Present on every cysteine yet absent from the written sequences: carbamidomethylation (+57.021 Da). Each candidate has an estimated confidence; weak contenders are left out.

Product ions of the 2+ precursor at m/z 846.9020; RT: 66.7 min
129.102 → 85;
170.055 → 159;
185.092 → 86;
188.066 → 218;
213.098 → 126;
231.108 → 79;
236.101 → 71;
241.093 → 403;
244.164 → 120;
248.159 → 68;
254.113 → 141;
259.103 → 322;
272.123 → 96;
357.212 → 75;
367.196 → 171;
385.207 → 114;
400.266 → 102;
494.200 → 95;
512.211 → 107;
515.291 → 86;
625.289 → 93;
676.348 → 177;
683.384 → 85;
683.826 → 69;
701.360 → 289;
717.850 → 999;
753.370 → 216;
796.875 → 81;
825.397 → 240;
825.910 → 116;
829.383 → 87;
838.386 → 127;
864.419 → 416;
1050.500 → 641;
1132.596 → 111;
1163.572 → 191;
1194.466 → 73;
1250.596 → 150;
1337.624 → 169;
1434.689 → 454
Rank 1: (carb)-GSAPSSIWYGEDRPK [0.80]
Assigned peaks:
y2: 244.164
y3: 400.266
y4: 515.291
y6: 701.360
y7: 864.419
y8: 1050.500
y9: 1163.572
y10: 1250.596
y11: 1337.624
y12: 1434.689
y12^2: 717.850
y13^2: 753.370
y14^2: 796.875
b2: 188.066
b3: 259.103
b8: 829.383
y1-H2O: 129.102
b2-H2O: 170.055
b3-H2O: 241.093
b6-H2O: 512.211
b7-H2O: 625.289
a3: 231.108
precursor-NH3^2: 838.386
internal PS: 185.092
internal PSS-H2O: 254.113
internal PSS: 272.123
internal PSSI: 385.207

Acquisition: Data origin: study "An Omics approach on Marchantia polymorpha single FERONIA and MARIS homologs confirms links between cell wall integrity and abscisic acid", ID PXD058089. The biological material was derived from Marchantia polymorpha. Recorded for this sample: run type: fraction series; material: thallus with rhizoids; pooled conditions: Tak-1, Tak-2, Mpfer-1, Mpmri-1; extract: strong cation exchange fractionation; fraction: SCX fraction 6. Protease for the digest: trypsin. Spectra were acquired by HCD fragmentation; the instrument was Q Exactive Plus.